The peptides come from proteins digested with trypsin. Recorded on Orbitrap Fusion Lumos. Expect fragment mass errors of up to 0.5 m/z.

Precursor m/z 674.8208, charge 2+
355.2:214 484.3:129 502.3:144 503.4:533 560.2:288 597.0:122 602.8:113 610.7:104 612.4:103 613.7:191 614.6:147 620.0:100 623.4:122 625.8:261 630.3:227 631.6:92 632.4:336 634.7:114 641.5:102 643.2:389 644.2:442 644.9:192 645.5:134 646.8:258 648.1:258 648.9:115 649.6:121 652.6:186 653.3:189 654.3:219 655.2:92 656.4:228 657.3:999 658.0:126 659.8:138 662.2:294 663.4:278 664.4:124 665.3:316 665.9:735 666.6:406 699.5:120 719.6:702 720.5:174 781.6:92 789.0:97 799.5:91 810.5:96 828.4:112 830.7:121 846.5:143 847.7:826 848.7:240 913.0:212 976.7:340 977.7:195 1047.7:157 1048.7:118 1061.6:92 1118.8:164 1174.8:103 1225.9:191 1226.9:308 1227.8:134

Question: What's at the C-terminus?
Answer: It is arginine (R).

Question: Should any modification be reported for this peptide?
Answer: No, none to report.

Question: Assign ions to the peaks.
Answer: 503.4: y5; 632.4: y6; 719.6: y7; 847.7: y8; 976.7: y9; 1047.7: y10; 1118.8: y11; 560.2: y11 2+; 610.7: y12 2+; 502.3: b5; 630.3: b6; 846.5: b8; 1061.6: b11; 1174.8: b12; 355.2: b4-H2O; 484.3: b5-H2O; 612.4: b6-H2O; 828.4: b8-H2O; 665.9: parent-H2O 2+; 720.5: y7 13C; 848.7: y8 13C; 977.7: y9 13C; 1048.7: y10 13C

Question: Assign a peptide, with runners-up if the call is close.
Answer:
1. ETAAEQSEGSALR 99%

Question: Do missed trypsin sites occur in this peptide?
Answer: Zero.

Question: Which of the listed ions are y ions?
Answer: y5, y6, y7, y8, y9, y10, y11 and y12.